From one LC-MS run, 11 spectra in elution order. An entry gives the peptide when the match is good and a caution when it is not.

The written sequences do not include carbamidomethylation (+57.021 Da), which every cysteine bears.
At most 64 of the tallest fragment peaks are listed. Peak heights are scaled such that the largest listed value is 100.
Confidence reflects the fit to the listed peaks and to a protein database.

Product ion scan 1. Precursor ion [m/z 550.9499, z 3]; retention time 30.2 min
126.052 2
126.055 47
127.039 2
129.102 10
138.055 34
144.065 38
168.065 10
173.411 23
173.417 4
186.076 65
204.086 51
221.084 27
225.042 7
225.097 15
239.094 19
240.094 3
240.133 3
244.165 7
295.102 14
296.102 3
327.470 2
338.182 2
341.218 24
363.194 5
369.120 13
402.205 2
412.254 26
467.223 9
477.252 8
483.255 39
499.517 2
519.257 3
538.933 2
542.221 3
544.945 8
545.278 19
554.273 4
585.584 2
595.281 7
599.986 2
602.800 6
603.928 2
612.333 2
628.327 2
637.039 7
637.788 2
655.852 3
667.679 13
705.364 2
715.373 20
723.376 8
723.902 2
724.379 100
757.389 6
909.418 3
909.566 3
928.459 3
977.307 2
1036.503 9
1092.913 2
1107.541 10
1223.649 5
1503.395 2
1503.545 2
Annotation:
| m/z | ion |
|---|---|
| 244.165 | y2+ |
| 341.218 | y3+ |
| 412.254 | y4+ |
| 628.327 | y6+ |
| 363.194 | y7++ |
| 1223.649 | y11+ |
| 612.333 | y11++ |
| 655.852 | y12++ |
| 225.097 | b2+ |
| 338.182 | b3+ |
| 467.223 | b4+ |
| 595.281 | b5+ |
| 723.376 | b6+ |
| 1036.503 | b9+ |
| 1107.541 | b10+ |
| 554.273 | b10++ |
| 602.800 | b11++ |
| 129.102 | y1-H2O+ |
| 705.364 | b6-H2O+ |
| 402.205 | b7-NH3++ |
| 138.055 | oxonium HexNAc fragment |
| 144.065 | oxonium HexNAc fragment |
| 168.065 | oxonium HexNAc-2H2O |
| 186.076 | oxonium HexNAc-H2O |
| 204.086 | oxonium HexNAc |
| 483.255 | Y0+++ |
| 724.379 | Y0++ |
Proposed peptides:
  HSLEQKPTDAPPK with O-linked sugar of composition HexNAc1 (+203.079 Da); the site is not settled - very likely

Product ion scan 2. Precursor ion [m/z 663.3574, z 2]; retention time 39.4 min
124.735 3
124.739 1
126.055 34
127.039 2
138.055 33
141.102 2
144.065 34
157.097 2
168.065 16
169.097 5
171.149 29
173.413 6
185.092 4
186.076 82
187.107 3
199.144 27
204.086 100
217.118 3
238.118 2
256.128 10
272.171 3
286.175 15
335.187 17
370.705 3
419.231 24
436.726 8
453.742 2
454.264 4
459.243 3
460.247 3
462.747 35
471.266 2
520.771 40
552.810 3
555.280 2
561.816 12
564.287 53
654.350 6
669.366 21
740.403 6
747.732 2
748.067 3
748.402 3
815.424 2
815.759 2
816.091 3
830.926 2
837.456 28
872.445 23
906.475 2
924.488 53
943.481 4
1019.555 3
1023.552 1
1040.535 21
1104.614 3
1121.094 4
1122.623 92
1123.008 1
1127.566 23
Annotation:
| m/z | ion |
|---|---|
| 272.171 | y2+ |
| 471.266 | y4+ |
| 669.366 | y6+ |
| 335.187 | y6++ |
| 740.403 | y7+ |
| 370.705 | y7++ |
| 837.456 | y8+ |
| 419.231 | y8++ |
| 924.488 | y9+ |
| 462.747 | y9++ |
| 1023.552 | y10+ |
| 199.144 | b2+ |
| 286.175 | b3+ |
| 454.264 | b5+ |
| 906.475 | y9-H2O+ |
| 453.742 | y9-H2O++ |
| 171.149 | a2+ |
| 138.055 | oxonium HexNAc fragment |
| 144.065 | oxonium HexNAc fragment |
| 168.065 | oxonium HexNAc-2H2O |
| 186.076 | oxonium HexNAc-H2O |
| 204.086 | oxonium HexNAc |
| 561.816 | Y0++ |
| 1122.623 | Y0+ |
| 141.102 | int PA-CO |
| 157.097 | int SP-CO |
| 169.097 | int PA |
| 185.092 | int SP |
| 187.107 | int VS |
| 238.118 | int SPA-H2O |
| 256.128 | int SPA |
Proposed peptides:
  VVSPAPTAQPR plus O-linked sugar of composition HexNAc1 (+203.079 Da), site not determined - very likely

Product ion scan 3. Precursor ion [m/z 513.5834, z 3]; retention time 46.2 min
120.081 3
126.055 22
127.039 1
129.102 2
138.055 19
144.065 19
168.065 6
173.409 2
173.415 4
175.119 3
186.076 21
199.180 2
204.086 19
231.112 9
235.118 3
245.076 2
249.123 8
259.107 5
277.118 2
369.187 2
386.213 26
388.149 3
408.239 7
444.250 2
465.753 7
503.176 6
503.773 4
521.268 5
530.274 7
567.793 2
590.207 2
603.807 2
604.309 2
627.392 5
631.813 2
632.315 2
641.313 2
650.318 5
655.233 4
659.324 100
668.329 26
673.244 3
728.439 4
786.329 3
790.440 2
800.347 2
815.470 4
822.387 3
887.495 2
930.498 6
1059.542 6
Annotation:
| m/z | ion |
|---|---|
| 175.119 | y1+ |
| 386.213 | y3+ |
| 627.392 | y5+ |
| 728.439 | y6+ |
| 815.470 | y7+ |
| 408.239 | y7++ |
| 930.498 | y8+ |
| 465.753 | y8++ |
| 1059.542 | y9+ |
| 530.274 | y9++ |
| 603.807 | y10++ |
| 277.118 | b2+ |
| 369.187 | y3-NH3+ |
| 521.268 | y9-H2O++ |
| 259.107 | b2-H2O+ |
| 388.149 | b3-H2O+ |
| 503.176 | b4-H2O+ |
| 590.207 | b5-H2O+ |
| 249.123 | a2+ |
| 138.055 | oxonium HexNAc fragment |
| 144.065 | oxonium HexNAc fragment |
| 168.065 | oxonium HexNAc-2H2O |
| 186.076 | oxonium HexNAc-H2O |
| 204.086 | oxonium HexNAc |
| 668.329 | Y0++ |
| 245.076 | int ED |
| 120.081 | immonium F |
| 604.309 | y10++ isotope |
Proposed peptides:
  EFEDSTLKPNR with O-linked sugar of composition HexNAc1 (+203.079 Da); the site is not settled - very likely

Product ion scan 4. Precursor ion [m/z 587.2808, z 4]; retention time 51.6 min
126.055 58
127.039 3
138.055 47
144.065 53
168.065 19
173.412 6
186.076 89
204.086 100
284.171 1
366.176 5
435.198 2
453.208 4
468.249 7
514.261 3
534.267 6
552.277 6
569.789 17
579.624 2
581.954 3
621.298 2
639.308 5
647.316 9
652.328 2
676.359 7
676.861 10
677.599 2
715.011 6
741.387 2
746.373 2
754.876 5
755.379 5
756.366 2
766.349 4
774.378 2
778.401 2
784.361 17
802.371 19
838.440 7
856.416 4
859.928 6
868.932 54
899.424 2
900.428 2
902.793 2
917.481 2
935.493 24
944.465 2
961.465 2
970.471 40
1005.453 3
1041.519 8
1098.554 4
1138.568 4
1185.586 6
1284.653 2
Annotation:
| m/z | ion |
|---|---|
| 284.171 | y2+ |
| 514.261 | y4+ |
| 741.387 | y7+ |
| 838.440 | y8+ |
| 935.493 | y9+ |
| 468.249 | y9++ |
| 1098.554 | y10+ |
| 1185.586 | y11+ |
| 1284.653 | y12+ |
| 754.876 | y14++ |
| 366.176 | b3+ |
| 453.208 | b4+ |
| 552.277 | b5+ |
| 639.308 | b6+ |
| 802.371 | b7+ |
| 899.424 | b8+ |
| 917.481 | y9-H2O+ |
| 435.198 | b4-H2O+ |
| 534.267 | b5-H2O+ |
| 621.298 | b6-H2O+ |
| 784.361 | b7-H2O+ |
| 774.378 | a7+ |
| 138.055 | oxonium HexNAc fragment |
| 144.065 | oxonium HexNAc fragment |
| 168.065 | oxonium HexNAc-2H2O |
| 186.076 | oxonium HexNAc-H2O |
| 204.086 | oxonium HexNAc |
| 579.624 | Y0+++ |
| 647.316 | Y1+++ |
| 868.932 | Y0++ |
| 970.471 | Y1++ |
| 755.379 | y14++ isotope |
Proposed peptides:
  IDHSVSYPPGAVTEHK plus O-linked sugar of composition HexNAc3 (+609.238 Da), site not determined - very likely

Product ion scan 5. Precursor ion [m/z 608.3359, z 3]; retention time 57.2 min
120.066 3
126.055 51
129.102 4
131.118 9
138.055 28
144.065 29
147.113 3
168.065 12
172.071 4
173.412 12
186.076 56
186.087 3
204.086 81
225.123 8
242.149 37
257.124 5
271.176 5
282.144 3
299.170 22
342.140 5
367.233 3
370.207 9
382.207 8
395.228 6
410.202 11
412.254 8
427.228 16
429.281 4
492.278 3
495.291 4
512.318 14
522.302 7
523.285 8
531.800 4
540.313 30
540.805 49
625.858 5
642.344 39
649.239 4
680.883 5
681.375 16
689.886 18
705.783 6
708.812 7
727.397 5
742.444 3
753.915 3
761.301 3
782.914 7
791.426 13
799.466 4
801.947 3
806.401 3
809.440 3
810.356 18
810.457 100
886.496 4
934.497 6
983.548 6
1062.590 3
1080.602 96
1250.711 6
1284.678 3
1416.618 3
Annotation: -
Proposed peptides: no confident match

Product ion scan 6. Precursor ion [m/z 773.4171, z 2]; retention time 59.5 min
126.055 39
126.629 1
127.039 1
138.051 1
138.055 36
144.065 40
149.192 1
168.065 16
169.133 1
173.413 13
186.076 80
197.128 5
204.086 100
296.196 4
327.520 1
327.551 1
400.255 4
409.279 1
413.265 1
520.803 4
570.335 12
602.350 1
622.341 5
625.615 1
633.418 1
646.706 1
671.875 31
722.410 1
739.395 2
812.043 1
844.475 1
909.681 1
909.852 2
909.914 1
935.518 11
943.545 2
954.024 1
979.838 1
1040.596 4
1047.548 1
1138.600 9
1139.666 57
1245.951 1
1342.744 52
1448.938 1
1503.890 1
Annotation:
| m/z | ion |
|---|---|
| 400.255 | y4+ |
| 602.350 | y6+ |
| 844.475 | y8+ |
| 943.545 | y9+ |
| 1040.596 | y10+ |
| 520.803 | y10++ |
| 197.128 | b2+ |
| 296.196 | b3+ |
| 409.279 | b4+ |
| 722.410 | b7-H2O+ |
| 169.133 | a2+ |
| 138.055 | oxonium HexNAc fragment |
| 144.065 | oxonium HexNAc fragment |
| 168.065 | oxonium HexNAc-2H2O |
| 186.076 | oxonium HexNAc-H2O |
| 204.086 | oxonium HexNAc |
| 570.335 | Y0++ |
| 671.875 | Y1++ |
| 1139.666 | Y0+ |
| 1342.744 | Y1+ |
Proposed peptides:
  VPVLETTPVGK + O-linked sugar of composition HexNAc2 (+406.159 Da) (site open) - very likely

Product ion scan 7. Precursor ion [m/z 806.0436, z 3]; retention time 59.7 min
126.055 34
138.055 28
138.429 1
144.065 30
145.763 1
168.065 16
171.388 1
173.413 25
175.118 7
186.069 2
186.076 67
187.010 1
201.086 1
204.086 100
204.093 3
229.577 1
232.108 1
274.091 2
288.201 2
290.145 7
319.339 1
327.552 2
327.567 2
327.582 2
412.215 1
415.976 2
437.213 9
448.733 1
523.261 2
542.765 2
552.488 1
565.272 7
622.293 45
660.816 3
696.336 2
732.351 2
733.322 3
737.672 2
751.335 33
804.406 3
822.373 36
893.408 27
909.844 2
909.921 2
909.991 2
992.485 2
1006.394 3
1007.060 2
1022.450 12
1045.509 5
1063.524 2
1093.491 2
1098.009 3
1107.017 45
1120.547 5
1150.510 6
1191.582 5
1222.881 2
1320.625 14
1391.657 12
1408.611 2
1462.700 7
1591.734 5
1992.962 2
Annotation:
| m/z | ion |
|---|---|
| 175.118 | y1+ |
| 290.145 | y2+ |
| 437.213 | y3+ |
| 565.272 | y4+ |
| 622.293 | y5+ |
| 751.335 | y6+ |
| 822.373 | y7+ |
| 893.408 | y8+ |
| 1022.450 | y9+ |
| 1093.491 | y10+ |
| 1150.510 | y11+ |
| 804.406 | b8+ |
| 992.485 | b10+ |
| 1063.524 | b11+ |
| 1120.547 | b12+ |
| 1191.582 | b13+ |
| 1320.625 | b14+ |
| 660.816 | b14++ |
| 1391.657 | b15+ |
| 696.336 | b15++ |
| 1462.700 | b16+ |
| 1591.734 | b17+ |
| 733.322 | y6-H2O+ |
| 1045.509 | b11-H2O+ |
| 523.261 | b11-H2O++ |
| 138.055 | oxonium HexNAc fragment |
| 144.065 | oxonium HexNAc fragment |
| 168.065 | oxonium HexNAc-2H2O |
| 186.076 | oxonium HexNAc-H2O |
| 204.086 | oxonium HexNAc |
| 1107.017 | Y0++ |
| 201.086 | int AE |
Proposed peptides:
  KAEATTTTTSAGAEAAEGQFDR, carrying O-linked sugar of composition HexNAc1 (+203.079 Da) at an undetermined site - very likely

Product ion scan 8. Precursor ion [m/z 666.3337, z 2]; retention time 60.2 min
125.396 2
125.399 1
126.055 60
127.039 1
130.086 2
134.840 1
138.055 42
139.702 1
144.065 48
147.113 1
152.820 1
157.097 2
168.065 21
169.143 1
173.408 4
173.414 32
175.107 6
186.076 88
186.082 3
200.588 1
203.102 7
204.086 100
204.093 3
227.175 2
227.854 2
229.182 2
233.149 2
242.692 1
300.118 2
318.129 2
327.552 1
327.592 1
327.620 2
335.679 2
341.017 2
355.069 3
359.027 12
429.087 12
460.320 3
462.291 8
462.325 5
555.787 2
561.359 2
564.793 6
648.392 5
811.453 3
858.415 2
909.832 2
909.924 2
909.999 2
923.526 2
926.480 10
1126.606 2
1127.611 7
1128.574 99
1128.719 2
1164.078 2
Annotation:
| m/z | ion |
|---|---|
| 147.113 | y1+ |
| 462.291 | y4+ |
| 561.359 | y5+ |
| 648.392 | y6+ |
| 811.453 | y7+ |
| 926.480 | y8+ |
| 203.102 | b2+ |
| 318.129 | b3+ |
| 130.086 | y1-NH3+ |
| 300.118 | b3-H2O+ |
| 175.107 | a2+ |
| 138.055 | oxonium HexNAc fragment |
| 144.065 | oxonium HexNAc fragment |
| 168.065 | oxonium HexNAc-2H2O |
| 186.076 | oxonium HexNAc-H2O |
| 204.086 | oxonium HexNAc |
| 564.793 | Y0++ |
| 1128.574 | Y0+ |
Proposed peptides:
  TTDYSVLTTK, carrying O-linked sugar of composition HexNAc1 (+203.079 Da) at an undetermined site - very likely

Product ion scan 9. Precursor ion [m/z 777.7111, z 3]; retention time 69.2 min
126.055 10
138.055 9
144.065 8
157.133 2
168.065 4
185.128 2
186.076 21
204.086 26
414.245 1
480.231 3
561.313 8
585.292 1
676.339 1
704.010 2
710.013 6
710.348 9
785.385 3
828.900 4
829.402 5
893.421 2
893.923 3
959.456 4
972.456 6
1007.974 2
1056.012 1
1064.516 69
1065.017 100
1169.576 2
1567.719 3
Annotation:
| m/z | ion |
|---|---|
| 414.245 | y4+ |
| 561.313 | y5+ |
| 676.339 | y6+ |
| 959.456 | y9+ |
| 480.231 | y9++ |
| 785.385 | y14++ |
| 828.900 | y15++ |
| 893.421 | y16++ |
| 972.456 | y18++ |
| 1007.974 | y19++ |
| 185.128 | b2+ |
| 1169.576 | b11+ |
| 585.292 | b11++ |
| 1567.719 | b15+ |
| 157.133 | a2+ |
| 138.055 | oxonium HexNAc fragment |
| 144.065 | oxonium HexNAc fragment |
| 168.065 | oxonium HexNAc-2H2O |
| 186.076 | oxonium HexNAc-H2O |
| 204.086 | oxonium HexNAc |
| 710.013 | Y0+++ |
| 1064.516 | Y0++ |
| 710.348 | Y0+++ isotope |
| 829.402 | y15++ isotope |
| 893.923 | y16++ isotope |
| 1065.017 | Y0++ isotope |
Proposed peptides:
  LAGTESPVREEPGEDFPAAR, carrying O-linked sugar of composition HexNAc1 (+203.079 Da) at an undetermined site - very likely

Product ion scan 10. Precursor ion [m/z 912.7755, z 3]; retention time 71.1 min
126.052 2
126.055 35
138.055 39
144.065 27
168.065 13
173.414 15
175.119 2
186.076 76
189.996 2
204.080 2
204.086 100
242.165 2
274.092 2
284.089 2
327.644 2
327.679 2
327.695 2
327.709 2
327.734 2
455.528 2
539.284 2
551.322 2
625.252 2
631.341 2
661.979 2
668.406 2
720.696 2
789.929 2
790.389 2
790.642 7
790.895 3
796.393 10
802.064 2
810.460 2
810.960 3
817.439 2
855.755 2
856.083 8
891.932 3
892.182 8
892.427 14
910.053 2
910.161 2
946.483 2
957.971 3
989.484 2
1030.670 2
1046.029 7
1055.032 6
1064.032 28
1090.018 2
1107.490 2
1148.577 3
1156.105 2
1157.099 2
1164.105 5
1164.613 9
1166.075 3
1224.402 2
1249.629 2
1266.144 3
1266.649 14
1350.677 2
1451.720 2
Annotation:
| m/z | ion |
|---|---|
| 175.119 | y1+ |
| 631.341 | y5+ |
| 817.439 | y7+ |
| 946.483 | y8+ |
| 1148.577 | y10+ |
| 1249.629 | y11+ |
| 1350.677 | y12+ |
| 1451.720 | y13+ |
| 138.055 | oxonium HexNAc fragment |
| 144.065 | oxonium HexNAc fragment |
| 168.065 | oxonium HexNAc-2H2O |
| 186.076 | oxonium HexNAc-H2O |
| 204.086 | oxonium HexNAc |
| 1064.032 | Y0++ |
Proposed peptides:
  TTSIATTTTTTTESVEEVVR, carrying O-linked sugar of composition HexNAc3 (+609.238 Da) at an undetermined site - very likely

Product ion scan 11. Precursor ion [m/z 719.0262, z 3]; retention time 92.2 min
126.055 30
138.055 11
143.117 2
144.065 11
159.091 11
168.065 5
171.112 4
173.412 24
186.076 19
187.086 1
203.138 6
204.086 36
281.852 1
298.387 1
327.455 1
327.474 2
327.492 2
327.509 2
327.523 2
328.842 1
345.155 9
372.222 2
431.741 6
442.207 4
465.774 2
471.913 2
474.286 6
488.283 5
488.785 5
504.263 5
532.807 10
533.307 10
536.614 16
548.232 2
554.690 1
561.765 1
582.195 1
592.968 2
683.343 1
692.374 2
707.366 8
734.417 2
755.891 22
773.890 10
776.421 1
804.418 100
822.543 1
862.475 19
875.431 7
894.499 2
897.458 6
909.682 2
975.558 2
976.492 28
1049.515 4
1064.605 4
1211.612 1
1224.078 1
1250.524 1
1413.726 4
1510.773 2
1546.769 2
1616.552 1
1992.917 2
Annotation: -
Proposed peptides: no peptide assigned

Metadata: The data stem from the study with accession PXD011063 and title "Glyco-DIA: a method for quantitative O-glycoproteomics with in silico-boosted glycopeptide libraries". The sample analysed here came from Homo sapiens. Method development for quantitative O-glycoproteomics using data-independent acquisition with a spectral library of core1 O-glycopeptides built from cell lines and human serum. Sample details: material: cells; extract: tryptic digest, VVA lectin enrichment (Tn glycopeptides). The digesting enzyme was trypsin. Spectra were acquired by HCD fragmentation; the instrument was Orbitrap Fusion.